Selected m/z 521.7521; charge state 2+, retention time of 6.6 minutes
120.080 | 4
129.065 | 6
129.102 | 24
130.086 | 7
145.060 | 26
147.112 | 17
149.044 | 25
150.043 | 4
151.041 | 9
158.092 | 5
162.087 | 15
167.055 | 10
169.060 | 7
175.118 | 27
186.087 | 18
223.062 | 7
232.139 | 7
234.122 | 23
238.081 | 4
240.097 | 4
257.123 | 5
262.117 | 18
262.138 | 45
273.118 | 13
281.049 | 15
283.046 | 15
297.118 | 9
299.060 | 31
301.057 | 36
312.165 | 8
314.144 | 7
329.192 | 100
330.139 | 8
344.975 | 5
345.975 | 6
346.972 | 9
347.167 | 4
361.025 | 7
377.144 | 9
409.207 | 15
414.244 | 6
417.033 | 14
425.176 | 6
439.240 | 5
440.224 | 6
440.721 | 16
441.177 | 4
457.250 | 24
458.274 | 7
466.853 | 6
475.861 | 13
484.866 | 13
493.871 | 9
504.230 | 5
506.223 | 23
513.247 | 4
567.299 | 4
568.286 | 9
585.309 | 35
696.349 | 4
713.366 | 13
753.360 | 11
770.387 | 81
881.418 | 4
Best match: SGQGQQQPGR (very high)
Theoretical neutral mass: 1041.4952 Da
Intensity explained: 44%
Bonds covered: 8 of 9
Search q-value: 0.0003
Taxon: Mus musculus
Measured neutral mass: 1041.490 Da
Peaks accounted for: b2 at 145.060 | y1-17 at 158.092 | y1 at 175.118 | internal GQ at 186.087 | y2 at 232.139 | internal QQ at 257.123 | b3 at 273.118 | y3-17 at 312.165 | internal QGQ at 314.144 | y3 at 329.192 | b4 at 330.139 | y4-18 at 439.240 | y4-17 at 440.224 | y4 at 457.250 | y5-17 at 568.286 | y5 at 585.309 | y6 at 713.366 | y7-17 at 753.360 | y7 at 770.387 | y8-17 at 881.418

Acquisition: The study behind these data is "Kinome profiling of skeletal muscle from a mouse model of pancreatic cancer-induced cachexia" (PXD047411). This sample is of Mus musculus origin. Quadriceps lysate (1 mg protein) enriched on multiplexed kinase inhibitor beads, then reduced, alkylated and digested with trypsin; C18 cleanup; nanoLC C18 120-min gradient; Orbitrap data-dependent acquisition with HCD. Sample details: strain: C57BL/6J; material: quadriceps muscle; extract: multiplexed kinase inhibitor bead enrichment. Protein digestion was performed with trypsin. Data were collected with HCD fragmentation on Q Exactive HF.